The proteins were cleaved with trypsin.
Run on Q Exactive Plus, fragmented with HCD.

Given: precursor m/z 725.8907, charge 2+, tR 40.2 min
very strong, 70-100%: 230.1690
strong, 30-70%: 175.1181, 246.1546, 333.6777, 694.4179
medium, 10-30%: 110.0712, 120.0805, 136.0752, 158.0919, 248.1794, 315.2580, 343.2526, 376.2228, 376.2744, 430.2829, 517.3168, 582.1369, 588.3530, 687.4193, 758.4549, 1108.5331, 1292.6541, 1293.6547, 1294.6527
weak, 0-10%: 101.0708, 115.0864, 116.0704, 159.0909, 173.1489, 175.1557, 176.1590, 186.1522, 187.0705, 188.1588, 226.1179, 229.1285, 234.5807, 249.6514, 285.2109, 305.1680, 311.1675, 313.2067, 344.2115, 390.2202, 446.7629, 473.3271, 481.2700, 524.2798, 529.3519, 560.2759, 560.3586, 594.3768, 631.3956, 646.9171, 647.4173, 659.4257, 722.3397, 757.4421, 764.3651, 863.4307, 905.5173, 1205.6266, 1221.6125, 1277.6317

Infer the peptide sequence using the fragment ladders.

With m/z 725.8907 and charge 2+, the precursor has a neutral mass of 1449.767 Da.

y ladder, starting at 19.018 for water plus a proton, read from the C-terminus:
y1 175.1181: +156.1003 = R
y2 246.1546: +71.0365 = A
y 764.3651: +518.2105 = a gap, not read here
y 863.4307: +99.0656 = V
y 1108.5331: +245.1024 = a gap that fits M + N (order open)
Mass difference, last y ion to MH+: 342.24 = L/I with the terminal +229.16

b series, N-terminal end first, starting from the mass of a proton (1.007):
b1 343.2526: +342.2453 = L/I with the terminal +229.16
b2 430.2829: +87.0303 = S
b3 517.3168: +87.0339 = S
b4 588.3530: +71.0362 = A
b5 687.4193: +99.0663 = V
b6 758.4549: +71.0356 = A
b7 905.5173: +147.0624 = F
b 1205.6266: +300.1093 = a gap that fits H + Y, or N + W (order open)
From the last b ion to the whole peptide (MH+ - H2O): 227.14 = a gap that fits A + R, or L/I + N, or Q + V (order open)

Together the steps give (tmt)-LSSAVAF<gap 300.1093>AR, with each open stretch written as its mass. Read L as L or I.

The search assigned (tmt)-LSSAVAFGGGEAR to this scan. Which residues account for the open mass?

The gap of 300.1093 is GGGE, calculated 300.107.
The whole peptide comes to 1449.778 Da, against 1449.767 measured.

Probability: 0.99
Annotation: 120.0805 immonium F, 158.0919 y1-NH3, 175.1181 y1, 229.1285 y2-NH3, 230.1690 whole tag, 246.1546 y2, 315.2580 a1, 343.2526 b1, 430.2829 b2, 517.3168 b3, 560.3586 a4, 588.3530 b4, 659.4257 a5, 687.4193 b5, 758.4549 b6, 764.3651 y8, 863.4307 y9, 905.5173 b7, 1108.5331 y12, 1205.6266 b11